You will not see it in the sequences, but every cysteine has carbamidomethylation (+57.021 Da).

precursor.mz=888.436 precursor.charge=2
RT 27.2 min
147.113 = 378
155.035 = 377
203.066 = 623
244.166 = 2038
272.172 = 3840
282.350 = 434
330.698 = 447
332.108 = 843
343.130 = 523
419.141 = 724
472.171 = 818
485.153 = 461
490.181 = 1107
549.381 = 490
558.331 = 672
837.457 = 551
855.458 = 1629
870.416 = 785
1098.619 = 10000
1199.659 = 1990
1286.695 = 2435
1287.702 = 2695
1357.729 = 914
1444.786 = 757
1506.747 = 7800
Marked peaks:
147.113  y1
244.166  y2
558.331  y6
1098.619  y12
1199.659  y13
1286.695  y14
1357.729  y15
1444.786  y16
203.066  b2
332.108  b3
419.141  b4
490.181  b5
472.171  b5-H2O
1287.702  y14 M+1
Rank 1: SN[+0.9840]Q[+0.9840]SASTPTSAALGSAVPK
Reliability: 98%
Modifications: deamidation on N2 and deamidation on Q3
Monoisotopic mass: 1774.8585 Da
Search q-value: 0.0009
Protein: DUF929 domain-containing protein (FEAC_12650, A0A0D8FV04)
Protein positions: 35-53
Measured neutral mass: 1774.857 Da
Residues whose order the peaks leave open: S1-N2, P8-L13, G14-V17

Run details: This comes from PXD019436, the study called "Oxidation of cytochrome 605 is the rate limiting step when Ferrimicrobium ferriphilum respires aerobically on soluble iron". The sample was sourced from Ferrimicrobium acidiphilum DSM 19497. Sample conditions: strain: DSM 19497; material: cells. The protease here was trypsin. Acquisition: HCD on Orbitrap Fusion.